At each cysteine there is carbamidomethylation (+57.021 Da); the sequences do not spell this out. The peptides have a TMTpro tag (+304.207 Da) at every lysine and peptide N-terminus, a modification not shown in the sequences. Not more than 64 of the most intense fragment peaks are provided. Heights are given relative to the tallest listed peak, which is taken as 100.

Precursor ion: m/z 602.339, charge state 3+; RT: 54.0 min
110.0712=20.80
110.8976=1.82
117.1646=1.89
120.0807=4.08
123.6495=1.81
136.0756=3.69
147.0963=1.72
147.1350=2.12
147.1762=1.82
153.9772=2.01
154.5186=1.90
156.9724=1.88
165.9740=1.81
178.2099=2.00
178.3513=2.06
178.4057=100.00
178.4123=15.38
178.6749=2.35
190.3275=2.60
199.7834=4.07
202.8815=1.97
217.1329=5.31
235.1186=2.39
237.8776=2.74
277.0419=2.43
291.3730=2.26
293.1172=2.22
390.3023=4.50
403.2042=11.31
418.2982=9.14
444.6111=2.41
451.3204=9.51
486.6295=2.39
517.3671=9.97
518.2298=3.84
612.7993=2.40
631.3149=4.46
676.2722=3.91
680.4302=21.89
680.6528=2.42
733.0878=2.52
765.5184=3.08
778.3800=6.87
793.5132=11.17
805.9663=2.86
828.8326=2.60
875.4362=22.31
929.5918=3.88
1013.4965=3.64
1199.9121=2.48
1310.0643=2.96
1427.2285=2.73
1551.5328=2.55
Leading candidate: LVYIHPFIDGNGR (0.99)
PTMs: only the fixed ones; Formula: C78[13C]7H130N20[15N]2O21; Calculated mass: 1803.9956 Da; Source protein: Protein adenylyltransferase FICD (FICD, Q9BVA6); Protein positions: 359-371; Species: Homo sapiens; Precursor neutral mass: 1803.995 Da; Order not fixed by the main ion series: G10-R13
Fragment ions: 875.44 [y8], 680.43 [b3], 110.07 [imm. H], 403.20 [y4], 793.51 [b4], 517.37 [b2], 418.30 [b1], 778.38 [y7], 390.30 [a1], 631.31 [y6], 120.08 [imm. F], 518.23 [y5], 136.08 [imm. Y], 765.52 [a4]

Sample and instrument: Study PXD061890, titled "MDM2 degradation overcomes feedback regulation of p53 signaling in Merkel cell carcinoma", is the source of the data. Source organism: Homo sapiens. Cleaved with trypsin. The mass spectrometer used was Orbitrap Fusion Lumos, with HCD as the fragmentation method.